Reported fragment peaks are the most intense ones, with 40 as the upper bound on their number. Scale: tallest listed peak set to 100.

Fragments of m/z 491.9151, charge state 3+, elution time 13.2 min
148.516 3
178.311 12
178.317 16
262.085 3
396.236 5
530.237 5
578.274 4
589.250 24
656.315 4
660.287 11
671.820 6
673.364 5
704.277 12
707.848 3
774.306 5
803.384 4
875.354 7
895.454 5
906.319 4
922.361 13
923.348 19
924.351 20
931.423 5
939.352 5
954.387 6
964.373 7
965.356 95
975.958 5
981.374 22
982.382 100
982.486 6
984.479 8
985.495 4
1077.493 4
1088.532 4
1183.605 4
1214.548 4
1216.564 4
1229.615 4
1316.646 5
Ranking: {"QLERENAELESR": "90%"}
Calculated monoisotopic mass: 1472.7219 Da | Precursor error: +1.0 ppm | Explained intensity: 6% | Bond coverage: 5 of 11 | Protein: Keratin, type I cuticular Ha6 (KRT36, O76013) | Residues: 113-124 | Organism: Homo sapiens | Measured neutral mass: 1472.723 Da | Residues whose order the peaks leave open: Q1-L2, E3-R4, N6-E10
Identified fragments: 673.36 -> c5, 931.42 -> z8, 1088.53 -> z9+H, 1216.56 -> z10, 1229.62 -> c10, 1316.65 -> c11

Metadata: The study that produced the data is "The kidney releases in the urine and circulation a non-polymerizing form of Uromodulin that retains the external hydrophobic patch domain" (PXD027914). The sample under study is from Homo sapiens. Sample conditions: method: Orbitrap Fusion Lumos, trypsin digest, EThcD. Protein digestion was performed with trypsin. Fragmentation by EThcD.